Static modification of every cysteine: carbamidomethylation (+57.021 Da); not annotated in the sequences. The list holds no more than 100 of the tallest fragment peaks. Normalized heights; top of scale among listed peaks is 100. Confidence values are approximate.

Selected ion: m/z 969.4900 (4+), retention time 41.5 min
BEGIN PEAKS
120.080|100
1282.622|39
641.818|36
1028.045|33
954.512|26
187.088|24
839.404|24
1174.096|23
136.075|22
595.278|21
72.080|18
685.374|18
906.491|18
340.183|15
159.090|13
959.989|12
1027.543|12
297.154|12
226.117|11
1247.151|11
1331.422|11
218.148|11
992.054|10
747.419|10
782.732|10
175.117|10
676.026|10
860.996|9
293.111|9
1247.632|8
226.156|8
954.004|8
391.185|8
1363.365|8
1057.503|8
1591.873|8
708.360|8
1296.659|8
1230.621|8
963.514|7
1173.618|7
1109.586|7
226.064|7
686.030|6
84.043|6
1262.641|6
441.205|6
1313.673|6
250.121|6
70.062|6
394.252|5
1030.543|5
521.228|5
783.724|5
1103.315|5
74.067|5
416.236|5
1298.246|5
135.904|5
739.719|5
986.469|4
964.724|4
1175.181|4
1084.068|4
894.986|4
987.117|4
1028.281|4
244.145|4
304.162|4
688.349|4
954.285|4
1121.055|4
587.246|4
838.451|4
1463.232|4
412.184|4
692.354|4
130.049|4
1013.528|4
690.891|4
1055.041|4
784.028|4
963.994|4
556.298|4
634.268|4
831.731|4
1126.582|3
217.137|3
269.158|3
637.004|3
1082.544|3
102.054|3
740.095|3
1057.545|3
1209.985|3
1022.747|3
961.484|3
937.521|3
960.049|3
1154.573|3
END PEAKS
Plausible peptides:
1. LEWPKVPSN[Deamidated]VRSVVEWFYEFVPGAAFMLGFSER (leaning)
Explained peaks:
  70.062 immonium P
  72.080 immonium V
  102.054 immonium E
  120.080 immonium F
  136.075 immonium Y
  159.090 immonium W
  175.117 y1
  226.117 internal-PGA
  226.156 internal-PK
  297.154 internal-PGAA
  304.162 y2
  521.228 y4-NH3
  595.278 y5
  641.818 y12++
  708.360 y6
  747.419 b13++
  839.404 y7
  937.521 b8
  954.512 b16++
  986.469 y8
  1028.045 b17++
  1057.503 y9
  1109.586 b18++
  1174.096 b19++
  1247.632 b20++
  1282.622 y12

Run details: The digest was prepared with trypsin. Fragmentation technique: CID.